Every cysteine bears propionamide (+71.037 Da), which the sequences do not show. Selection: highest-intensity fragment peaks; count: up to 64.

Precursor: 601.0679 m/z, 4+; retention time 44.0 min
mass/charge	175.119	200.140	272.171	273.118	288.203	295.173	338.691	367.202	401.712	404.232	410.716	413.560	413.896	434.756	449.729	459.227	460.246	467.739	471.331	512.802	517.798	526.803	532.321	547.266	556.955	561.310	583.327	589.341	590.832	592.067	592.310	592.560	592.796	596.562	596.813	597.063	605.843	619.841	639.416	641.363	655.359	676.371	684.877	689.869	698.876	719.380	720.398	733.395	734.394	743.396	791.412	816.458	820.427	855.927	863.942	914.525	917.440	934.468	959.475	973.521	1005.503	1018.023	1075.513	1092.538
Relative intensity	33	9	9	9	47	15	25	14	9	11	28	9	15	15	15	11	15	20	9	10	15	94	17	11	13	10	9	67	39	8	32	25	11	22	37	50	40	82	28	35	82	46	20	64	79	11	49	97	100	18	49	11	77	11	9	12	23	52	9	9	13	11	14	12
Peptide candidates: {"SGVQTLPHNAKVHYNYANFLK": "weak, 60%", "another sequence or form": "weak, 40%"}
Precursor neutral mass: 2400.242 Da
Labelled peaks: 401.712 is b8-H2O++, 410.716 is b8++, 459.227 is b9-NH3++, 467.739 is b9++, 596.562 is prec-H2O++++, 596.813 is prec-NH3++++, 597.063 is prec-NH3++++ iso1, 676.371 is b13-H2O++, 698.876 is y11++, 734.394 is y12++, 791.412 is y13++, 820.427 is b8+, 917.440 is b9-NH3+, 934.468 is b9+, 1005.503 is b10+

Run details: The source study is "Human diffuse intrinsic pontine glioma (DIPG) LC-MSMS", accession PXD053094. In terms of species, the sample is from Homo sapiens. Peptides were generated by digestion with trypsin. Note that the data were acquired on Q Exactive HF with HCD fragmentation.